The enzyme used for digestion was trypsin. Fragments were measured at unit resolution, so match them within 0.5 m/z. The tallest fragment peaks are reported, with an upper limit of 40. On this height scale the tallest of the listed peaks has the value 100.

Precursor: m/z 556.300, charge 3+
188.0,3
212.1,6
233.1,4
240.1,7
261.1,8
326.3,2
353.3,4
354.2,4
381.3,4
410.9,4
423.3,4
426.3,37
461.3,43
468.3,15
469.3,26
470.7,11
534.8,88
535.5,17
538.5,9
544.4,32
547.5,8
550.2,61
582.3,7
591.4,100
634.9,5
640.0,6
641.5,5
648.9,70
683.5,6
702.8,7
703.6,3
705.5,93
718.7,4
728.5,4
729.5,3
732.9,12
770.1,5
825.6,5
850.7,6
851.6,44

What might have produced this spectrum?
QELDLFTC(+57.02)LR(+10.01)PVR(+10.01)
ID confidence: very strong, 99%

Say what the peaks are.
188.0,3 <unknown>
212.1,6 <unknown>
233.1,4 <unknown>
240.1,7 <b2-H2O>
261.1,8 <unknown>
326.3,2 <unknown>
353.3,4 <unknown>
354.2,4 <b3-NH3>
381.3,4 <y3>
410.9,4 <y6++>
423.3,4 <unknown>
426.3,37 <unknown>
461.3,43 <y7++>
468.3,15 <b4-H2O>
469.3,26 <b4-NH3>
470.7,11 <y11+++>
534.8,88 <y8++>
535.5,17 <unknown>
538.5,9 <unknown>
544.4,32 <unknown>
547.5,8 <y4>
550.2,61 <precursor-H2O+++>
582.3,7 <unknown>
591.4,100 <y9++>
634.9,5 <unknown>
640.0,6 <unknown>
641.5,5 <unknown>
648.9,70 <y10++>
683.5,6 <unknown>
702.8,7 <unknown>
703.6,3 <unknown>
705.5,93 <y11++>
718.7,4 <unknown>
728.5,4 <unknown>
729.5,3 <unknown>
732.9,12 <b12-H2O++>
770.1,5 <y12++>
825.6,5 <unknown>
850.7,6 <unknown>
851.6,44 <unknown>

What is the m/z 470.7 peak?
The signal at m/z 470.7 is annotated y11+++: the last 11 residues (LDLFTCLRPVR), charge 3+.

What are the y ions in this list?
y3, y4, y6, y7, y8, y9, y10, y11 and y12.